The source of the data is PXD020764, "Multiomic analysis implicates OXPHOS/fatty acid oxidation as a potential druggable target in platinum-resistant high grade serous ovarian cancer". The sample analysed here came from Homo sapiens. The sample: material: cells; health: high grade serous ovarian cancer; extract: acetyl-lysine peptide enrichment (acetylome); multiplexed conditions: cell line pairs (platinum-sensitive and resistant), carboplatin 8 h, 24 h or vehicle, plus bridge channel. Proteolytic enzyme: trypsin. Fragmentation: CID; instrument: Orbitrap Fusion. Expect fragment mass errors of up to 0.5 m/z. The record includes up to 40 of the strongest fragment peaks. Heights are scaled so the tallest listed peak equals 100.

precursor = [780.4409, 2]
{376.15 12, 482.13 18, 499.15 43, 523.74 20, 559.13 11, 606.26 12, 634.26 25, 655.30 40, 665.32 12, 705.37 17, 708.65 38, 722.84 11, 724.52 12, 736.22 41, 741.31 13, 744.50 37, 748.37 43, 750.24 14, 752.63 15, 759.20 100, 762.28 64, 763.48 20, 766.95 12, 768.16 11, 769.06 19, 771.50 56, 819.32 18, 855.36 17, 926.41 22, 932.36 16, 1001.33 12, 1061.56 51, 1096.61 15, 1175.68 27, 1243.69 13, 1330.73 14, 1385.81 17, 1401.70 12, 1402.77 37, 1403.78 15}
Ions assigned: p-H2O++ at 771.50; b7+ at 1061.56; y4+ at 499.15; b8+ at 1175.68; b3+ at 634.26; y8+ at 926.41; b5+ at 819.32; y4-NH3+ at 482.13; b4+ at 705.37; b10+ at 1385.81; y7+ at 855.36; b6+ at 932.36; y9+ at 1096.61; y10+ at 1243.69; y6+ at 741.31; a3+ at 606.26
Proposed sequence: [TMT6plex]-SFK[Acetyl]ANLENPIR
How sure: 99%
Runners-up: none close
Formula: C67[13C]4H115N18[15N]O20
Calculated monoisotopic mass: 1558.8670 Da
Matched intensity: 38%
Bonds covered: 9 of 10
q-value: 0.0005
From protein: Pyruvate dehydrogenase protein X component, mitochondrial (PDHX, O00330)
Position in protein: 489-499
Taxon: Homo sapiens
Order taken from the database: P9-I10